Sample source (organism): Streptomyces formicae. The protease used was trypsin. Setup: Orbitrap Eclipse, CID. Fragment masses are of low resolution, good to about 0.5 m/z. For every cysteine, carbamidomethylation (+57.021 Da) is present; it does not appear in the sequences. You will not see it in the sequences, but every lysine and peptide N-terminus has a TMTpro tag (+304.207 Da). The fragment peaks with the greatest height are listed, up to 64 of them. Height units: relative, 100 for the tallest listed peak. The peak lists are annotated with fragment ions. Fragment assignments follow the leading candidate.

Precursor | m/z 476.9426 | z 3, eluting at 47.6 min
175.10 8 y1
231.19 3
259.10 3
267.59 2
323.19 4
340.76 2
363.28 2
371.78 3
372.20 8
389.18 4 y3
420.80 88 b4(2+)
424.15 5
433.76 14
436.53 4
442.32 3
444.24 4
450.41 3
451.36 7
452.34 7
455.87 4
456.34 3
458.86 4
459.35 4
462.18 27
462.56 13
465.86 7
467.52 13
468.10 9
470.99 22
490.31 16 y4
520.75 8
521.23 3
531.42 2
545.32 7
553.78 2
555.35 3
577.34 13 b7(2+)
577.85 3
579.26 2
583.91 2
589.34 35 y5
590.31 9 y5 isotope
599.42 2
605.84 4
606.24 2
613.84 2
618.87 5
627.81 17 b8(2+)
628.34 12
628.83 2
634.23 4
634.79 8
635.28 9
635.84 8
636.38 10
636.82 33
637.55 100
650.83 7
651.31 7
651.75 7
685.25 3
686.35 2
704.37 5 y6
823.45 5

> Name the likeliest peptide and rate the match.
RTYDVTITR [99%]

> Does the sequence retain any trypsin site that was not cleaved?
The count is 1, after R1.

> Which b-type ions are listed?
b4, b7 and b8.

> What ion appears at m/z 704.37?
m/z 704.37 is labelled y6, which refers to the last 6 residues (DVTITR), charge 1+.

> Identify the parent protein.
Outer membrane stress sensor protease DegS (KY5_2774, A0A291Q840), residues 683 to 691.